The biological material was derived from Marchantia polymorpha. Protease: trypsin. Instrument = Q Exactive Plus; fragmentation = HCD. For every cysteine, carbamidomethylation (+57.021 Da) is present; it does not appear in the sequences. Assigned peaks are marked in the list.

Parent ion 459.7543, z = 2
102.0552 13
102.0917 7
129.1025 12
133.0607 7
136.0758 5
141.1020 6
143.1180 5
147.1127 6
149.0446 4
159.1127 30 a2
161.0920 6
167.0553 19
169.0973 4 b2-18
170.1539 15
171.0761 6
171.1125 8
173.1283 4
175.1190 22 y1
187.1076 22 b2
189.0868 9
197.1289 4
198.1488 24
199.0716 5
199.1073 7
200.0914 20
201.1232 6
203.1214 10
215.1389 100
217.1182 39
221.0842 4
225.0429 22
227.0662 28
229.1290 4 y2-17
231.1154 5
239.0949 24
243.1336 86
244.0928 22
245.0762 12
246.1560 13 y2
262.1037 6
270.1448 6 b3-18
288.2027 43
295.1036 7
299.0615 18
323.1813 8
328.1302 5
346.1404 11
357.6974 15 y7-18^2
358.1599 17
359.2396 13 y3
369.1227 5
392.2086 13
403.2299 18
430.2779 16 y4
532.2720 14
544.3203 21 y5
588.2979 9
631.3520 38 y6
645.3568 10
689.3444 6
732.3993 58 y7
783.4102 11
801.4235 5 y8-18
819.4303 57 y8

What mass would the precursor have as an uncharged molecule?
From (m/z − 1.00728) × 2 we get 917.494 Da.

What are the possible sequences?
VSTSNAIAR
Match confidence: 0.99

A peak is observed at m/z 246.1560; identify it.
Assignment for m/z 246.1560: y2, i.e. the last 2 residues (AR), charge 1+.

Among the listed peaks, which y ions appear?
y1, y2, y3, y4, y5, y6, y7 and y8.

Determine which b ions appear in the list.
b2.